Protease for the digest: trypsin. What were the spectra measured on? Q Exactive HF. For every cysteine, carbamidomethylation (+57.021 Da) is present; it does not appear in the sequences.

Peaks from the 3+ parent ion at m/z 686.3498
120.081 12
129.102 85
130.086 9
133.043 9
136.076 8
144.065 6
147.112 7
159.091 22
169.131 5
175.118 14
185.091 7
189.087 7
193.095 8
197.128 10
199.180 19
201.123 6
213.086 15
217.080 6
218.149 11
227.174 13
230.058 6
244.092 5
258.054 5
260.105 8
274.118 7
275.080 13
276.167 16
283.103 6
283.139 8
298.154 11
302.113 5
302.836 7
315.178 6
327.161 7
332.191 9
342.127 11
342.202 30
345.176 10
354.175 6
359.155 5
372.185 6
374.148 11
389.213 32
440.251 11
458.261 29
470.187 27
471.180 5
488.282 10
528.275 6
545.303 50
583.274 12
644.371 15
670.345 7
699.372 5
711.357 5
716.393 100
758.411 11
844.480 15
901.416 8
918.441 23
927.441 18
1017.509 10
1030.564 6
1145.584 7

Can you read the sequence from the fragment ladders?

Precursor at m/z 686.3498 and 3+, hence neutral mass 2056.028 Da.

y ions: C-terminus first, starting mass water plus a proton (19.018):
y1 147.112: +128.094 = K
y2 218.149: +71.037 = A
y3 332.191: +114.042 = N
y4 389.213: +57.022 = G
y5 488.282: +99.069 = V
y6 545.303: +57.021 = G
y7 644.371: +99.068 = V
y8 758.411: +114.040 = N
y9 918.441: +160.030 = C(+57.02)
y10 1017.509: +99.068 = V
Beyond the last y ion, up to the whole peptide (MH+): 1039.53 = an unassigned stretch

b series, N-terminal end first, starting from the mass of a proton (1.007):
b2 217.080: +216.073 = a gap that could be D + T, or E + S
b3 345.176: +128.096 = K
b4 458.261: +113.085 = L/I
b6 670.345: +212.084 = a gap that could be D + P
b8 927.441: +257.096 = a gap that could be C(+57.02) + P, or E + Q

Joining the ladders at b 927.441 and y 1017.509: 113.09 = L/I

The steps fix <gap 216.073>KL<gap 212.084><gap 257.096>LVCNVGVGNAK, where a mass stands for residues that they leave open. L is written for L/I.

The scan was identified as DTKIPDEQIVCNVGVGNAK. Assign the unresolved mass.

DT accounts for the 216.073 gap (calc. 216.075).
PD accounts for the 212.084 gap (calc. 212.080).
EQ accounts for the 257.096 gap (calc. 257.101).
The whole peptide comes to 2056.026 Da, against 2056.028 measured.

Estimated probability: 0.99
Assigned peaks: 129.102 is y_1-H2O, 130.086 is y_1-NH3, 133.043 is imm. C(cam), 147.112 is y_1, 189.087 is a_2, 201.123 is y_2-NH3, 217.080 is b_2, 218.149 is y_2, 327.161 is b_3-H2O, 332.191 is y_3, 342.127 is internal-PDE, 345.176 is b_3, 372.185 is y_4-NH3, 374.148 is internal-VCN, 389.213 is y_4, 440.251 is b_4-H2O, 458.261 is b_4, 470.187 is internal-PDEQ, 488.282 is y_5, 528.275 is y_6-NH3, 545.303 is y_6, 583.274 is internal-PDEQI, 644.371 is y_7, 670.345 is b_6, 758.411 is y_8, 901.416 is y_9-NH3, 918.441 is y_9, 927.441 is b_8, 1017.509 is y_10
Probably co-isolated: LLDWKPTIETR (2+), giving 175.118 is y_1, 227.174 is b_2, 276.167 is y_2, 342.202 is b_3, 716.393 is y_6, 844.480 is y_7, 1030.564 is y_8, 1145.584 is y_9